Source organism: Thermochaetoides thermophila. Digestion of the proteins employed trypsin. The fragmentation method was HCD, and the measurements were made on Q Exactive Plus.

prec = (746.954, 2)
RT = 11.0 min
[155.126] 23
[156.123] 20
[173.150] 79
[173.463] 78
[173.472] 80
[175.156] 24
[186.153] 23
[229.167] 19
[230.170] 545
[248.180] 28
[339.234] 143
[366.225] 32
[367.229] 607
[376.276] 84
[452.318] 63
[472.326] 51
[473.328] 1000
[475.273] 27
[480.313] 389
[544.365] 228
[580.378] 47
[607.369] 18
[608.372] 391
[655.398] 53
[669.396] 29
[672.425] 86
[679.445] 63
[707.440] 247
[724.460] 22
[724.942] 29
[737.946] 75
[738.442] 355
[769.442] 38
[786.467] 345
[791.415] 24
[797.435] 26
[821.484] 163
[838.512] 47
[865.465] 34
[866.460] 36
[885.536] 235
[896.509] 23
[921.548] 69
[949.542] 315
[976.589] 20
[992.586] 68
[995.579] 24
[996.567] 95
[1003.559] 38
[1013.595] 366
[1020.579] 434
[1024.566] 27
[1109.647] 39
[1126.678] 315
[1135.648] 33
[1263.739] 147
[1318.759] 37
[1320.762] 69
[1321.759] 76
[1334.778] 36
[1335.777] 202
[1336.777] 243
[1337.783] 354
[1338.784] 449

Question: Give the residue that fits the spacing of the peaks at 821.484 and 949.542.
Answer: The match is glutamine (Q): gap 128.058, residue mass 128.059.

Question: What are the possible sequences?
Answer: [+229.1629]-HIQVNQAPK[+229.1629] (prob. 0.99)

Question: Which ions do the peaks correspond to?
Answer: {"y1+": 376.276, "y2+": 473.328, "y3+": 544.365, "y4+": 672.425, "y5+": 786.467, "y6+": 885.536, "y7+": 1013.595, "y8+": 1126.678, "b1+": 367.229, "b2+": 480.313, "b3+": 608.372, "b4+": 707.440, "b5+": 821.484, "b6+": 949.542, "b6++": 475.273, "b7+": 1020.579, "y4-NH3+": 655.398, "y5-NH3+": 769.442, "y7-NH3+": 996.567, "y8-NH3+": 1109.647, "b7-NH3+": 1003.559, "a1+": 339.234, "a2+": 452.318, "a3+": 580.378, "a4+": 679.445, "a6+": 921.548, "a7+": 992.586, "precursor-H2O++": 737.946, "precursor-NH3++": 738.442, "intact tag": 230.170}